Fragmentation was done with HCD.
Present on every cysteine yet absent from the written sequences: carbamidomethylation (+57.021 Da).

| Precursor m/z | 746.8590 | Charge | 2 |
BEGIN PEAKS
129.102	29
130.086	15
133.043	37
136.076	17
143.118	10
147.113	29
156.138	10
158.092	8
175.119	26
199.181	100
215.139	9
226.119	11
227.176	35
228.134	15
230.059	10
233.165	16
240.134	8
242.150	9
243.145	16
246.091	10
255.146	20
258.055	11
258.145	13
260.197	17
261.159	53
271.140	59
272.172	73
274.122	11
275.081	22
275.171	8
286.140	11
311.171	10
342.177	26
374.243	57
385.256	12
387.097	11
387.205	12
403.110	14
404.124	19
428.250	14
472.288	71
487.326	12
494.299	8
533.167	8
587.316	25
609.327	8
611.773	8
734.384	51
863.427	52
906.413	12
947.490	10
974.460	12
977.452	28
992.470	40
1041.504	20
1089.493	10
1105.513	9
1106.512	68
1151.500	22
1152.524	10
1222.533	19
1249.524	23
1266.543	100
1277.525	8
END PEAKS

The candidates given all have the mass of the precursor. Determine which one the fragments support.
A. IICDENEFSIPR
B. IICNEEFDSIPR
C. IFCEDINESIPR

The answer is IICNEEFDSIPR, option B. Matching b and y ions: 8 for A, 12 for B and 5 for C.

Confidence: 99%
Peak labels: 133.04: immonium C(cam) | 158.09: y1-NH3 | 175.12: y1 | 199.18: a2 | 227.18: b2 | 255.15: y2-NH3 | 272.17: y2 | 274.12: int. IC | 275.08: int. CN | 385.26: y3 | 387.21: b3 | 404.12: int. CNE | 472.29: y4 | 533.17: int. CNEE | 587.32: y5 | 734.38: y6 | 863.43: y7 | 974.46: y8-H2O | 992.47: y8 | 1089.49: y9-NH3 | 1106.51: y9 | 1249.52: y10-NH3 | 1266.54: y10